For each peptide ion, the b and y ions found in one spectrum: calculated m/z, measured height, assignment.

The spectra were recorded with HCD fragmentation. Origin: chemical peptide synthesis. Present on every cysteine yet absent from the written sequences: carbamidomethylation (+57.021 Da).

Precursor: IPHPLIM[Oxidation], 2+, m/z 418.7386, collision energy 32
(166.053,100) = y1
(211.144,25) = b2
(279.137,25) = y2
(348.203,49) = b3
(362.197,2) = y6^2
(392.221,2) = y3
(445.256,26) = b4
(489.274,44) = y4
(558.340,43) = b5
(626.333,3) = y5
(671.424,15) = b6
(723.386,25) = y6

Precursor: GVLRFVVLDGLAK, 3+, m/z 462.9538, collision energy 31
(147.113,22) = y1
(157.097,8) = b2
(213.645,2) = b4^2
(218.150,21) = y2
(287.179,2) = b5^2
(308.687,3) = y6^2
(331.234,4) = y3
(336.713,6) = b6^2
(388.255,25) = y4
(426.282,15) = b4
(503.282,45) = y5
(559.340,5) = y10^2
(573.351,21) = b5
(615.882,65) = y11^2
(616.366,100) = y6
(672.419,54) = b6
(715.435,29) = y7
(771.488,32) = b7

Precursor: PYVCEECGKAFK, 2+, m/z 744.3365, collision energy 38
(147.113,19) = y1
(261.123,100) = b2
(294.181,17) = y2
(360.192,15) = b3
(365.218,12) = y3
(493.313,6) = y4
(520.222,7) = b4
(550.335,12) = y5
(564.744,5) = y9^2
(614.278,1) = y10^2
(649.265,2) = b5
(710.365,14) = y6
(778.308,2) = b6
(839.408,12) = y7
(968.451,12) = y8
(1123.455,1) = b9
(1128.481,25) = y9
(1227.550,15) = y10
(1390.613,5) = y11